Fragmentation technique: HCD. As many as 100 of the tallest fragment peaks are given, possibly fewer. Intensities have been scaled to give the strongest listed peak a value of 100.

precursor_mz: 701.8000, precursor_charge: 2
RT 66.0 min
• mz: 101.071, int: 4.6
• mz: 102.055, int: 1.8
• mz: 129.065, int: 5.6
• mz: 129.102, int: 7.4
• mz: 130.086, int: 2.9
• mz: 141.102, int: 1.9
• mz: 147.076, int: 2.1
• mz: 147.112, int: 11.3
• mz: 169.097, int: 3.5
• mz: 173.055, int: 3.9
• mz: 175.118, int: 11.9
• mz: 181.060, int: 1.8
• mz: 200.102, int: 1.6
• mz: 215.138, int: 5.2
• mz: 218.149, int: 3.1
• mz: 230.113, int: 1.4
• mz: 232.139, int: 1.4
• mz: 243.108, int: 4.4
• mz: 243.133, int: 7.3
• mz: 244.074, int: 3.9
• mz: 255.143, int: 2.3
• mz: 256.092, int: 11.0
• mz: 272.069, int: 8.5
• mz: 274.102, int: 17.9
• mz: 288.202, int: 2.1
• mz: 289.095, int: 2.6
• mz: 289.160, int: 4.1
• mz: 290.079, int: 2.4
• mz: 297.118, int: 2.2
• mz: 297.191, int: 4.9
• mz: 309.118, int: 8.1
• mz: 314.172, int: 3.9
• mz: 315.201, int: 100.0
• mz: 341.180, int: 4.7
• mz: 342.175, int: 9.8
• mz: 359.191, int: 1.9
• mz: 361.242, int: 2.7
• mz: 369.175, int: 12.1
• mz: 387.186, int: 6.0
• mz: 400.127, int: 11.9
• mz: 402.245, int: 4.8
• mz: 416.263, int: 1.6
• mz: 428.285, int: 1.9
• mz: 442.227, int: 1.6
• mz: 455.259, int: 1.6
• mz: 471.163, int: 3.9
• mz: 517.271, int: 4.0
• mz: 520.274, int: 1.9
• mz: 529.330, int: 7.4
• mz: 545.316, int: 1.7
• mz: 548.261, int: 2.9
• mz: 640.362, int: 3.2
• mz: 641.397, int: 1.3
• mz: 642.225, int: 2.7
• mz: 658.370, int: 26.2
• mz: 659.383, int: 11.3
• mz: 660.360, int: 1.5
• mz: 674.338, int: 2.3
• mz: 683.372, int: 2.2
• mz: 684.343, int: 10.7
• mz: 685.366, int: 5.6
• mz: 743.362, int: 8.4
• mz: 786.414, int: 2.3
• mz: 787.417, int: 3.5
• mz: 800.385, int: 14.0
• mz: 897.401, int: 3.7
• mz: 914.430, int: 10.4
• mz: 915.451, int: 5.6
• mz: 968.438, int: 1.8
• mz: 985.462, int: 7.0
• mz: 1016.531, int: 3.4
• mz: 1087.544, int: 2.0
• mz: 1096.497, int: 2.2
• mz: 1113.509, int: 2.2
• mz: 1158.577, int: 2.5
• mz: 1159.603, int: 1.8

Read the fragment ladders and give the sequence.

The precursor is at m/z 701.8000, its charge is 2+, and its neutral mass is 1401.585 Da.

The y-ion series, read from the C-terminus, with a start of 19.018 (water plus a proton):
y1 175.118: +156.100 = R
y2 289.160: +114.042 = N
y3 402.245: +113.085 = L/I
y4 517.271: +115.026 = D
y6 743.362: +226.091 = a mass that would fit E + P
y7 800.385: +57.023 = G
y8 914.430: +114.045 = N
y9 985.462: +71.032 = A
y10 1113.509: +128.047 = Q
Delta (MH+ - last y): 289.08 = a mass that would fit C(+57.02) + E

So far the sequence reads [gap 289.08]QANG[gap 226.091]DLNR, with masses in place of the unread parts. Mass does not tell L from I, so L stands for either.

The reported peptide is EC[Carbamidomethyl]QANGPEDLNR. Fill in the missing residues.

Gap 289.08 -> EC[Carbamidomethyl] (289.073)
Gap 226.091 -> PE (226.095)
Whole peptide: calculated 1401.594 Da, measured 1401.585.

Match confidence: 99%
Matched peaks: 101.071 imm(Q); 102.055 a1; 175.118 y1; 243.108 internal-ANG; 272.069 b2-H2O; 289.160 y2; 290.079 b2; 400.127 b3-H2O; 402.245 y3; 471.163 b4-H2O; 517.271 y4; 548.261 y10-H2O²⁺; 642.225 b6-H2O; 743.362 y6; 800.385 y7; 897.401 y8-NH3; 914.430 y8; 968.438 y9-NH3; 985.462 y9; 1096.497 y10-NH3; 1113.509 y10